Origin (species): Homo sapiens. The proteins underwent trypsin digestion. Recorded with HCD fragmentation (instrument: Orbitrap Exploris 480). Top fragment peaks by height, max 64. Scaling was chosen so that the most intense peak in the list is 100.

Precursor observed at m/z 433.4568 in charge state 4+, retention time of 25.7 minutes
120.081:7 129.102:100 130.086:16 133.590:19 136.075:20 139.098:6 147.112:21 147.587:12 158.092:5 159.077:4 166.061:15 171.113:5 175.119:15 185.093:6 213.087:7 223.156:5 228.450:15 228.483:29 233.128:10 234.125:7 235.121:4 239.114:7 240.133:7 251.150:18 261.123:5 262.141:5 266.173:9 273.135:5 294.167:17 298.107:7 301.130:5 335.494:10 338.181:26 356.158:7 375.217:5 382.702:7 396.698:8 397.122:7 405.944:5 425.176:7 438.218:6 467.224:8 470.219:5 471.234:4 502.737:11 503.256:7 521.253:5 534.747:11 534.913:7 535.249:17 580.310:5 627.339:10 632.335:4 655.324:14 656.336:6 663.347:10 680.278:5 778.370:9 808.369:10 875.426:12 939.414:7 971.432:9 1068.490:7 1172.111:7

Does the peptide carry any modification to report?
Yes. Modification list: oxidation on M9.

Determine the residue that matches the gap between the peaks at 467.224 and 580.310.
The gap comes to 113.086. The residue that fits is leucine or isoleucine (L/I), residue mass 113.084.

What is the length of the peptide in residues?
13 residues long.

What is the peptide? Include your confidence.
RHPTYHPDM[Oxidation]IEYR, very strong

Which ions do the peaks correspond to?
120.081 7 n/a
129.102 100 n/a
130.086 16 n/a
133.590 19 n/a
136.075 20 immonium Y
139.098 6 n/a
147.112 21 n/a
147.587 12 b2++
158.092 5 y1-NH3
159.077 4 n/a
166.061 15 n/a
171.113 5 n/a
175.119 15 y1
185.093 6 n/a
213.087 7 n/a
223.156 5 n/a
228.450 15 n/a
228.483 29 n/a
233.128 10 n/a
234.125 7 n/a
235.121 4 n/a
239.114 7 n/a
240.133 7 n/a
251.150 18 n/a
261.123 5 n/a
262.141 5 n/a
266.173 9 a2
273.135 5 n/a
294.167 17 b2
298.107 7 n/a
301.130 5 n/a
335.494 10 b8+++
338.181 26 y2
356.158 7 n/a
375.217 5 n/a
382.702 7 n/a
396.698 8 b6++
397.122 7 n/a
405.944 5 n/a
425.176 7 n/a
438.218 6 y7-CH4SO++
467.224 8 y3
470.219 5 y7++
471.234 4 n/a
502.737 11 b8++
503.256 7 n/a
521.253 5 n/a
534.747 11 n/a
534.913 7 n/a
535.249 17 n/a
580.310 5 y4
627.339 10 a5
632.335 4 n/a
655.324 14 b5
656.336 6 n/a
663.347 10 y5-CH4SO
680.278 5 n/a
778.370 9 y6-CH4SO
808.369 10 n/a
875.426 12 y7-CH4SO
939.414 7 y7
971.432 9 n/a
1068.490 7 n/a
1172.111 7 n/a

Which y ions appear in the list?
y1, y2, y3, y4 and y7.

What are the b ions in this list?
b2, b5, b6 and b8.

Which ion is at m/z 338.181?
m/z 338.181 = y2; the last 2 residues (YR), charge 1+.